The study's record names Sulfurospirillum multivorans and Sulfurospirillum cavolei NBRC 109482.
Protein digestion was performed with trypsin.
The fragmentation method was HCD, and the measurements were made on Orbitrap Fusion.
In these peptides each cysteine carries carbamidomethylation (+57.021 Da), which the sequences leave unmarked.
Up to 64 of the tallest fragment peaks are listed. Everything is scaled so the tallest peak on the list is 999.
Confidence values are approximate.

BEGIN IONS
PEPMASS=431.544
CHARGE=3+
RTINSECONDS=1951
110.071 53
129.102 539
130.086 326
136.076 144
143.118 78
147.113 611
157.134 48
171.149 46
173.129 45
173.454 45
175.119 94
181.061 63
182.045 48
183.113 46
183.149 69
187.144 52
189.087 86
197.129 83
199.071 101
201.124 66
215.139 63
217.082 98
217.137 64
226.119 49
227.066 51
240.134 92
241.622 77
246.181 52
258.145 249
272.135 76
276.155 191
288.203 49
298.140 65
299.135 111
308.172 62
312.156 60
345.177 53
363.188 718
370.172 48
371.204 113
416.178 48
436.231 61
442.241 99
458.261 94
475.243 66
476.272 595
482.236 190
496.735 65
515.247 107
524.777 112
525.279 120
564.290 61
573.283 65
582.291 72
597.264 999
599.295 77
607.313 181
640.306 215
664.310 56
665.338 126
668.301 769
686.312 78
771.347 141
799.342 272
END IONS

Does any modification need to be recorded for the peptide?
Negative.

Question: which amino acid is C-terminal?
It is lysine (K).

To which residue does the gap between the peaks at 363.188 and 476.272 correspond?
The gap equals 113.084 and corresponds to leucine or isoleucine (L/I), which has a residue mass of 113.084.

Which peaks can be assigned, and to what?
y1 +K (147.113) | y2 +E (276.155) | y3 +S (363.188) | y4 +L (476.272) | y5 +M (607.313) | y8 2+ +RDA (475.243) | y9 2+ +V (524.777) | y10 2+ +D (582.291) | b6 (686.312) | y1-H2O (129.102) | y1-NH3 (130.086) | y2-H2O (258.145) | y3-H2O (345.177) | y4-H2O (458.261) | y10-H2O 2+ (573.283) | b2-H2O (227.066) | b4-H2O (482.236) | b4-H2O 2+ (241.622) | b5-H2O (597.264) | b5-H2O 2+ (299.135) | b6-H2O (668.301) | b7-H2O (799.342) | a2 (217.082) | LS-CO internal (173.129) | LS-H2O internal (183.113) | LS internal (201.124) | RD internal (272.135) | DVR internal (371.204) | VRDA internal (442.241) | y9 2+ isotope (525.279)

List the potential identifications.
EDVRDAMLSEK
Confidence: 99%
Further peaks fit a co-eluting peptide: KGDDVITQNFR, 3+, precursor 431.56. Ions: y1 (175.119) | b4 (416.178) | y3 (436.231) | b5 (515.247) | y4 (564.290) | y5 (665.338)